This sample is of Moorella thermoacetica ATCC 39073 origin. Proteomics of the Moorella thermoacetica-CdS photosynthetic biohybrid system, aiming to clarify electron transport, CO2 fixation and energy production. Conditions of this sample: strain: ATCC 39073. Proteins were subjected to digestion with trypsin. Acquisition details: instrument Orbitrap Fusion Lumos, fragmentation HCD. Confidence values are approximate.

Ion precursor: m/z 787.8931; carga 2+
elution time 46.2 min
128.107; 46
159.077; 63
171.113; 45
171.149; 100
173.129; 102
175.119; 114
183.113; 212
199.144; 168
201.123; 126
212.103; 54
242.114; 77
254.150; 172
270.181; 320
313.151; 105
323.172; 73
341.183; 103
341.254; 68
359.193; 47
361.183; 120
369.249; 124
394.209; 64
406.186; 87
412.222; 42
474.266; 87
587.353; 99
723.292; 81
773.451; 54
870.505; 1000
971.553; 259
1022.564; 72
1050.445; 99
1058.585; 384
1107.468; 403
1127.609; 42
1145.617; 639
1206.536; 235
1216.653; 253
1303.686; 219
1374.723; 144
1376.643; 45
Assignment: VVAVVGGGNVAMDC[+57.0215]AR (high)
Molecular formula: C64H111N21O21S2
Calculated mass: 1573.7705 Da
Precursor mass error: +0.7 ppm
Intensity explained: 28%
Bonds covered: 8 of 15
Observed mass: 1573.772 Da
Stretches of unproven order: G7-V10, A11-D13, C14-A15
Identified fragments:
128.107; 46 = n/a
159.077; 63 = n/a
171.113; 45 = n/a
171.149; 100 = a2
173.129; 102 = n/a
175.119; 114 = y1
183.113; 212 = n/a
199.144; 168 = b2
201.123; 126 = n/a
212.103; 54 = n/a
242.114; 77 = n/a
254.150; 172 = n/a
270.181; 320 = b3
313.151; 105 = n/a
323.172; 73 = n/a
341.183; 103 = n/a
341.254; 68 = a4
359.193; 47 = n/a
361.183; 120 = n/a
369.249; 124 = b4
394.209; 64 = n/a
406.186; 87 = y3
412.222; 42 = n/a
474.266; 87 = n/a
587.353; 99 = n/a
723.292; 81 = y6
773.451; 54 = n/a
870.505; 1000 = n/a
971.553; 259 = n/a
1022.564; 72 = n/a
1050.445; 99 = y10
1058.585; 384 = n/a
1107.468; 403 = y11
1127.609; 42 = n/a
1145.617; 639 = n/a
1206.536; 235 = y12
1216.653; 253 = n/a
1303.686; 219 = n/a
1374.723; 144 = n/a
1376.643; 45 = y14